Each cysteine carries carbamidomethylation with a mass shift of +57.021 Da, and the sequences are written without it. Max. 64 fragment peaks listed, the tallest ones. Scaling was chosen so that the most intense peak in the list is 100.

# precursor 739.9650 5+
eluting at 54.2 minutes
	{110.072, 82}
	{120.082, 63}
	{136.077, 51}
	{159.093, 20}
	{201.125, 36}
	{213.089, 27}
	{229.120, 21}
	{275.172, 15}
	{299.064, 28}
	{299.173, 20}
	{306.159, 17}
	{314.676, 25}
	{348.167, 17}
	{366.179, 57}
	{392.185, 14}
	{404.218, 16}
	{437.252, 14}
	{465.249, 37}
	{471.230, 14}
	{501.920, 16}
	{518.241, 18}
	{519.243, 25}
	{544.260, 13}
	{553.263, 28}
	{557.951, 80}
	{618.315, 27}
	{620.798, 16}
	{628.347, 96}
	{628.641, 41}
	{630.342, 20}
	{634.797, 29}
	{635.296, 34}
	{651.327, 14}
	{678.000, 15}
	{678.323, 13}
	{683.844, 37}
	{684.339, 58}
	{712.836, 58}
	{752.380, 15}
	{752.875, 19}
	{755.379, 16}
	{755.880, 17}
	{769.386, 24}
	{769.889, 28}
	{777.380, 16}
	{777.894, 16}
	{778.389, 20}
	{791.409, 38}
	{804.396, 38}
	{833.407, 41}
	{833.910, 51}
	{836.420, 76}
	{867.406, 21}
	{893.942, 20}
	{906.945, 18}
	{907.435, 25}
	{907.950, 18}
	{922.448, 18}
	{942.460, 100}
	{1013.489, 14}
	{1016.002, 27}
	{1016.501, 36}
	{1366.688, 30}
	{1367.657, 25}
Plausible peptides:
* LDHVWTDTHYVGLQFPDPAHPNTLHWVDEAGK | 99%
Calculated mass: 3694.7593 Da
Matched intensity: 78%
Bond coverage: 23 of 31
Organism: Homo sapiens
Neutral mass: 3694.789 Da
Fragment matches: 275.172 (y3), 404.218 (y4), 519.243 (y5), 618.315 (y6), 804.396 (y7), 471.230 (y8++), 1366.688 (y12), 683.844 (y12++), 501.920 (y13+++), 836.420 (y15++), 557.951 (y15+++), 893.942 (y16++), 942.460 (y17++), 628.641 (y17+++), 1016.002 (y18++), 229.120 (b2), 366.179 (b3), 465.249 (b4), 651.327 (b5), 752.380 (b6), 867.406 (b7), 553.263 (b9++), 634.797 (b10++), 1367.657 (b11), 684.339 (b11++), 712.836 (b12++), 769.386 (b13++), 833.407 (b14++), 906.945 (b15++), 777.380 (b20+++), 348.167 (b3-H2O), 544.260 (b9-H2O++), 201.125 (a2), 437.252 (a4), 213.089 (internal-PD), 299.173 (internal-GLQ), 306.159 (internal-PAH), 518.241 (internal-PDPAH), 110.072 (immonium H), 120.082 (immonium F), 136.077 (immonium Y), 159.093 (immonium W), 635.296 (b10++ M+1), 769.889 (b13++ M+1), 833.910 (b14++ M+1), 1016.501 (y18++ M+1)

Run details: The sample derives from Homo sapiens. Proteins were digested with trypsin. Fragmentation was done with HCD.